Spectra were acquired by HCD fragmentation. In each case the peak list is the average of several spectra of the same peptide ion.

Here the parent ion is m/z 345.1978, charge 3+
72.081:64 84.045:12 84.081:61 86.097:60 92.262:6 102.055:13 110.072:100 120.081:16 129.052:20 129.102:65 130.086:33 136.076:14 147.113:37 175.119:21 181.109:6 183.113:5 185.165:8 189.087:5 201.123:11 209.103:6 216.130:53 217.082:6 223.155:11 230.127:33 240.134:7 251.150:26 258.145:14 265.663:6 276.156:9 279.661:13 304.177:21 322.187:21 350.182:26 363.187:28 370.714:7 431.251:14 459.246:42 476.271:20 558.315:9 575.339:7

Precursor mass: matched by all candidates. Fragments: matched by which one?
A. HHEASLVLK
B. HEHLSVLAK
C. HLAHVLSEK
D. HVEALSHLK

C, sequence HLAHVLSEK.

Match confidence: 0.99
What each peak is: 110.072: imm. H, 129.102: y1-H2O, 72.081: imm. V, 84.081: imm. K-NH3, 86.097: imm. L/I, 459.246: b4, 147.113: y1, 130.086: y1-NH3, 230.127: b4(2+), 363.187: y3, 251.150: b2, 304.177: b3-H2O, 322.187: b3, 476.271: y4, 431.251: a4, 258.145: y2-H2O, 279.661: b5(2+), 102.055: imm. E, 84.045: imm. E-H2O, 223.155: a2, 201.123: internal LS, 558.315: b5, 276.156: y2, 575.339: y5, 370.714: b7-H2O(2+), 181.109: internal AH-CO, 217.082: internal SE, 209.103: internal AH, 189.087: internal SE-CO, 183.113: internal LS-H2O